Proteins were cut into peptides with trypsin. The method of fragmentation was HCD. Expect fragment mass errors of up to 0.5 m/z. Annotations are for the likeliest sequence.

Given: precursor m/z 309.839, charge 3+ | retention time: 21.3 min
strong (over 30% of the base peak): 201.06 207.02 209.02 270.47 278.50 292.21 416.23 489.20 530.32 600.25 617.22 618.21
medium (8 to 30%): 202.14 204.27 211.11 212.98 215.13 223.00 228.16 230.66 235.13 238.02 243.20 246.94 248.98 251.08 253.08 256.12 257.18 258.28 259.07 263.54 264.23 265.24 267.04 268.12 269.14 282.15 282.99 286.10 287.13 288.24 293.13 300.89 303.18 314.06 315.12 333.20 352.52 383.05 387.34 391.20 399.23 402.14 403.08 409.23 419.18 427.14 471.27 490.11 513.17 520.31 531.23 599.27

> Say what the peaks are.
{"y2": 303.18, "y3": 416.23, "y4": 530.32, "y5": 617.22, "b6++": 391.20, "y4 13C": 531.23, "y5 13C": 618.21}

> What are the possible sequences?
YFSNLRK (0.98)

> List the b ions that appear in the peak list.
b6.

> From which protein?
Bifunctional riboflavin kinase/FMN adenylyltransferase (ribC, P54575), residues 310 to 316.